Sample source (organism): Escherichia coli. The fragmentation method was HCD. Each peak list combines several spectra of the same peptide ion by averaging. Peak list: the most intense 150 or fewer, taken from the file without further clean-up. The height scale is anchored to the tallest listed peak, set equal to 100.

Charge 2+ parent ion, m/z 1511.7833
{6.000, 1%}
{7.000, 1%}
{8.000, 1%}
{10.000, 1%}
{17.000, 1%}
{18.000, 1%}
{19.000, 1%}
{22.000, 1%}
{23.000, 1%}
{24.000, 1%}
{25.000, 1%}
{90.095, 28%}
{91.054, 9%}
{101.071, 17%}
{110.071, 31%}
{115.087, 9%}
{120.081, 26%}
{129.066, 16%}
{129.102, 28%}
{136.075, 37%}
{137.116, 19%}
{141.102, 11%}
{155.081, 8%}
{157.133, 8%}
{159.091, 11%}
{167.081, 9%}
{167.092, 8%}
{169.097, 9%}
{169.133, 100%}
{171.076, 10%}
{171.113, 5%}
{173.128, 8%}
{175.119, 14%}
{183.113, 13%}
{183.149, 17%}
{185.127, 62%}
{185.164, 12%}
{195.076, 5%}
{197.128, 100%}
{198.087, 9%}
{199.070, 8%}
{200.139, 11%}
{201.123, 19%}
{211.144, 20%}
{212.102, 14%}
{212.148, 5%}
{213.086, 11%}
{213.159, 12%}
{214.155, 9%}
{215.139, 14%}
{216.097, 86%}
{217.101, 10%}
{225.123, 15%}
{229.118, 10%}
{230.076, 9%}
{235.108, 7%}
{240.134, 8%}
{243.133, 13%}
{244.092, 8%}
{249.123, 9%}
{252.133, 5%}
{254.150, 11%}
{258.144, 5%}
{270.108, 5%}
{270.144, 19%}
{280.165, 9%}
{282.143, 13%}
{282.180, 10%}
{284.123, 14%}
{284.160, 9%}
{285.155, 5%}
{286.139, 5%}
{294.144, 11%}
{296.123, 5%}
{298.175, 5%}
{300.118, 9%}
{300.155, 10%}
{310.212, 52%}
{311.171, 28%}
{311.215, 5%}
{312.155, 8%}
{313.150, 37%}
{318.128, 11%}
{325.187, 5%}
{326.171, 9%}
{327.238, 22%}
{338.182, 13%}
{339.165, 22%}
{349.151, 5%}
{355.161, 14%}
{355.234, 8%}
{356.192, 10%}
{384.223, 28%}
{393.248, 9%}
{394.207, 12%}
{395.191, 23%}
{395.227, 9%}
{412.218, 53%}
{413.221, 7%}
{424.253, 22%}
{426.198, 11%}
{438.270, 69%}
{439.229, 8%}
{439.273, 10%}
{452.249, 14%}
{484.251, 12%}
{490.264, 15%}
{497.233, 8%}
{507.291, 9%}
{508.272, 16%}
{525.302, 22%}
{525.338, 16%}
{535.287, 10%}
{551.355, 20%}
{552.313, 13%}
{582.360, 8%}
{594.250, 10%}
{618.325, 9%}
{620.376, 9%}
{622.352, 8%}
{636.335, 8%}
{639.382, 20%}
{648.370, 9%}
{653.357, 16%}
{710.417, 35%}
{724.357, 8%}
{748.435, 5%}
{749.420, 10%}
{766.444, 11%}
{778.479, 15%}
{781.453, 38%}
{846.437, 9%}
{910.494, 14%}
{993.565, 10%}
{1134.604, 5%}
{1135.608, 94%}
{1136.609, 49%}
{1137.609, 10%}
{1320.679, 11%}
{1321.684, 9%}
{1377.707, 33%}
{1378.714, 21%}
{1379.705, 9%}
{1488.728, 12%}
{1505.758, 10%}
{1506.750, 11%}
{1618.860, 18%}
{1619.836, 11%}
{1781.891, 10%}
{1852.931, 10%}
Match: TNPVLQLNLAN(+0.98)AYLQ(+0.98)GGQPQEAANILNR, probability 0.10; or TNPVLQLNLAN(+0.98)AYLQGGQPQEAANILN(+0.98)R, probability 0.10; or TNPVLQLNLANAYLQ(+0.98)GGQPQEAANILN(+0.98)R, probability 0.10; or TNPVLQLNLANAYLQGGQ(+0.98)PQEAANILN(+0.98)R, probability 0.05; or something unlisted, probability 0.65
The site of the modification is ambiguous.
Fragment assignments, assuming the first: 101.071 immonium Q; 136.075 immonium Y; 175.119 y1; 198.087 b2-H2O; 199.070 b2-NH3; 216.097 b2; 217.101 b2 iso1; 285.155 a3; 296.123 b3-NH3; 313.150 b3; 384.223 a4; 394.207 b4-H2O; 395.191 b4-NH3; 412.218 b4; 413.221 b4 iso1; 507.291 b5-H2O; 508.272 b5-NH3; 525.302 b5; 636.335 b6-NH3; 653.357 b6; 748.435 b7-H2O; 749.420 b7-NH3; 766.444 b7; 993.565 b9